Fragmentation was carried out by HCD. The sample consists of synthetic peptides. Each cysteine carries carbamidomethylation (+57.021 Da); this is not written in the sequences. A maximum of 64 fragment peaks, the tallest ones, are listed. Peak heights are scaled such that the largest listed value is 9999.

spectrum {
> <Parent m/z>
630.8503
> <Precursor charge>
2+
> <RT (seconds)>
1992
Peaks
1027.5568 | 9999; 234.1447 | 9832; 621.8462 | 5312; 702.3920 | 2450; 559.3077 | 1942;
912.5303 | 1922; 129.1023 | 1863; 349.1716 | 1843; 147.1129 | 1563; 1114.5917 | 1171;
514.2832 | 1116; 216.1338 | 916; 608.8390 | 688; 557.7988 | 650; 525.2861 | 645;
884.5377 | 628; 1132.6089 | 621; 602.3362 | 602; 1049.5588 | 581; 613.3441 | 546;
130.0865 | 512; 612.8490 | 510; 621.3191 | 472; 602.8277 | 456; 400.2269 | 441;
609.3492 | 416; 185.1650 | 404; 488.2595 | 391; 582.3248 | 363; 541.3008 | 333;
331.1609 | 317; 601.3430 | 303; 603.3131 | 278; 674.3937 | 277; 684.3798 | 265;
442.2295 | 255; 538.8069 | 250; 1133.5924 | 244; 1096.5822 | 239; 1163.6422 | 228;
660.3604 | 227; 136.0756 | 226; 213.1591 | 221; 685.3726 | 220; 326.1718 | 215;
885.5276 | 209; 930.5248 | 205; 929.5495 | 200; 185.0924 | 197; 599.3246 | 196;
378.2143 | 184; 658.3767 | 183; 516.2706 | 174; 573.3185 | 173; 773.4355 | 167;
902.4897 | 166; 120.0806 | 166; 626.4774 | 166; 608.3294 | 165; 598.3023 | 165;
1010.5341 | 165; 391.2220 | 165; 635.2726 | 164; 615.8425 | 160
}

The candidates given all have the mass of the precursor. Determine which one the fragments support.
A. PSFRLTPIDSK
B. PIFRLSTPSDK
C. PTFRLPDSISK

A
Per candidate, the matched b and y ions number 20 for A, 7 for B and 8 for C.

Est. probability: 99%
Assigned peaks:
- immonium F, 120.0806
- y1-H2O, 129.1023
- y1-NH3, 130.0865
- y1, 147.1129
- b2, 185.0924
- y2-H2O, 216.1338
- y2, 234.1447
- int PID, 326.1718
- y3-H2O, 331.1609
- y3, 349.1716
- y7-H2O++, 378.2143
- b7-H2O++, 391.2220
- b7++, 400.2269
- b4, 488.2595
- b9++, 514.2832
- y9++, 538.8069
- y5-H2O, 541.3008
- b10++, 557.7988
- y5, 559.3077
- y10-H2O++, 573.3185
- y10++, 582.3248
- b5, 601.3430
- prec-H2O++, 621.8462
- y6, 660.3604
- a6, 674.3937
- b6-H2O, 684.3798
- b6-NH3, 685.3726
- b6, 702.3920
- y7, 773.4355
- a8, 884.5377
- b8, 912.5303
- y8, 929.5495
- b9-NH3, 1010.5341
- b9, 1027.5568
- b10-H2O, 1096.5822
- b10, 1114.5917
- y10, 1163.6422